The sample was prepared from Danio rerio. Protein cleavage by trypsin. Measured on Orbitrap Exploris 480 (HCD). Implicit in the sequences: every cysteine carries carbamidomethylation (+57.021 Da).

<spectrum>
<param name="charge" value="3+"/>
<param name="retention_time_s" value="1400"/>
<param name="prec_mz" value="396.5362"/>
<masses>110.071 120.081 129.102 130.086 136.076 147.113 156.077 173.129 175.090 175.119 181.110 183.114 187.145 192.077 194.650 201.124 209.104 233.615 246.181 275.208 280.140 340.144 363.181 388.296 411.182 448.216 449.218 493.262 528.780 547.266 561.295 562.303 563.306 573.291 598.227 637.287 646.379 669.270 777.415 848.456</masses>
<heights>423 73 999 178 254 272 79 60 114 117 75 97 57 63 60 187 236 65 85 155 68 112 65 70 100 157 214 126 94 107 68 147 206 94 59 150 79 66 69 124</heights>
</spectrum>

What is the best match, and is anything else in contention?
MAHAMEEIKK - very strong

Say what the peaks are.
y1 = 147.113, y2 = 275.208, y3 = 388.296, y3^2+ = 194.650, y5 = 646.379, y6 = 777.415, y7 = 848.456, y8^2+ = 493.262, y9^2+ = 528.780, b3 = 340.144, b4 = 411.182, y1-H2O = 129.102, y1-NH3 = 130.086, a2 = 175.090, internal AHA = 280.140, imm H = 110.071

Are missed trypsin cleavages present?
Missed sites: 1, after K9.

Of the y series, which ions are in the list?
y1, y2, y3, y5, y6, y7, y8 and y9.

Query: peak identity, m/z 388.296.
That's y3 at m/z 388.296, in other words the last 3 residues (IKK), charge 1+.